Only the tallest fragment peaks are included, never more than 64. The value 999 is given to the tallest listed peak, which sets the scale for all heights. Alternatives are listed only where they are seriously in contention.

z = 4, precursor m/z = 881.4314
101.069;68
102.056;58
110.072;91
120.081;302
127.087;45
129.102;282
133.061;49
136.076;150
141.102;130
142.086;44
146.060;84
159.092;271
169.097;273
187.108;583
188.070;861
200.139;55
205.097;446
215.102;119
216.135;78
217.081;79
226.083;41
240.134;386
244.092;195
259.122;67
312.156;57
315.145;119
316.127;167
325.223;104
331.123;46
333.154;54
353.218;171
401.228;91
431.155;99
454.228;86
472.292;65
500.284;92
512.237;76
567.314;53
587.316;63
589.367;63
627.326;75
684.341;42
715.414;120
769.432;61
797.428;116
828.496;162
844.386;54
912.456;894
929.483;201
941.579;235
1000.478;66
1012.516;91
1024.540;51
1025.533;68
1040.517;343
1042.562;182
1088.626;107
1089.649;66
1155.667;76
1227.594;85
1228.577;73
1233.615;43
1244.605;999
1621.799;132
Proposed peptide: DVPAALFSKLLFTDDSDSENLPFRPEGLDQW [0.90]
PTMs: none | Precursor mass error: -0.7 ppm | Bonds covered: 10 of 30 | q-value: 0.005 | Species: Mus musculus
Peak annotations:
  1244.605 y10
  187.108 a2
  205.097 y1
  240.134 internal PAA
  120.081 imm F
  159.092 imm W
  353.218 internal PAAL
  316.127 y2-NH3
  315.145 y2-H2O
  215.102 b2
  431.155 y3-NH3
  500.284 internal PAALF
  401.228 internal PFR
  454.228 b5
  1155.667 b11
  512.237 internal PEGLD
  627.326 internal PFRPE
  1000.478 y8
  587.316 internal PAALFS
  102.056 imm E
  312.156 b3
  844.386 y7
  333.154 y2
  567.314 b6
  331.123 internal SEN
  684.341 internal PFRPEG

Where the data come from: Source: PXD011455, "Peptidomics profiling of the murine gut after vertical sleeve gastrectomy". Organism of origin: Mus musculus. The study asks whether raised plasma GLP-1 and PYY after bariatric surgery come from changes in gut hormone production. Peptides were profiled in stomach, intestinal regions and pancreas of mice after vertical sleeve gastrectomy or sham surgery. Digestion of the proteins employed trypsin. Acquisition instrument: Q Exactive.